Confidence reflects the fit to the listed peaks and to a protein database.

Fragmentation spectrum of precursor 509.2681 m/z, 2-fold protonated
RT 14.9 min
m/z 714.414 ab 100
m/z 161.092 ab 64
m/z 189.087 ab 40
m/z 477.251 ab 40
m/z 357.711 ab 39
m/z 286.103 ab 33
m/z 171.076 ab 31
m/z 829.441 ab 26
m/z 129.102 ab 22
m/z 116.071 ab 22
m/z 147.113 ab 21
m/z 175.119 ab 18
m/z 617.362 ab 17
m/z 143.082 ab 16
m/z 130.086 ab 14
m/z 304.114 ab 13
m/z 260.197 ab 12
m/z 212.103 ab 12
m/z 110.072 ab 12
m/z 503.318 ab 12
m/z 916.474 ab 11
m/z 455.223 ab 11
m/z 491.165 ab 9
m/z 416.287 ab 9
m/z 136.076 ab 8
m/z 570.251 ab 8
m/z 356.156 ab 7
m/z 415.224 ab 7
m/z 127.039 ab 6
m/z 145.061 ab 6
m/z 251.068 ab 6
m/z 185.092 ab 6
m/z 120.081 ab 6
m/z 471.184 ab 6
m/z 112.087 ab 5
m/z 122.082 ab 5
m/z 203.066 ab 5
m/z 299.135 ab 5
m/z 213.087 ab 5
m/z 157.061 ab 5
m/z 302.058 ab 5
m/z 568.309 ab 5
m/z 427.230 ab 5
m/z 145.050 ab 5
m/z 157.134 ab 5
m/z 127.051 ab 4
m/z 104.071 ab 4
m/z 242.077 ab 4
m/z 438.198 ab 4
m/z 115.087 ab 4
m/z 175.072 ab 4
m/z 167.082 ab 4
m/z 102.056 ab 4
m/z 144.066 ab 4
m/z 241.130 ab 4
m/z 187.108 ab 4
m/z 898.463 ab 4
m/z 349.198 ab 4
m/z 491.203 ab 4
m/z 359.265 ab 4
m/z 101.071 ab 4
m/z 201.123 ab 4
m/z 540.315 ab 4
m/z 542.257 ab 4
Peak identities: 127.051 (internal SG-H2O) | 129.102 (y1-H2O) | 130.086 (y1-NH3) | 145.061 (internal SG) | 147.113 (y1) | 161.092 (a2) | 171.076 (b2-H2O) | 175.072 (internal SD-CO) | 185.092 (internal DP-CO) | 189.087 (b2) | 203.066 (internal SD) | 212.103 (internal PN) | 213.087 (internal DP) | 260.197 (y2) | 286.103 (b3-H2O) | 299.135 (internal PNS) | 304.114 (b3) | 349.198 (y7-NH3^2) | 356.156 (internal PNSG) | 357.711 (y7^2) | 359.265 (y3) | 415.224 (y8^2) | 416.287 (y4) | 455.223 (internal PNSGV) | 503.318 (y5) | 568.309 (internal PNSGVL) | 617.362 (y6) | 714.414 (y7) | 829.441 (y8) | 898.463 (y9-H2O) | 916.474 (y9)
Leading candidate: TSDPNSGVLK [99%]
Modifications: none | Chemical formula: C42H72N12O17 | Calculated mass: 1016.5138 Da | Precursor error: +7.7 ppm | Matched intensity: 69% | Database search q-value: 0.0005 | Residues whose order the peaks leave open: none

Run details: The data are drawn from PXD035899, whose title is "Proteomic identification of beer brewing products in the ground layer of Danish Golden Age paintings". The proteins were cleaved with trypsin. For these measurements the instrument was Q Exactive HF and fragmentation was done by HCD.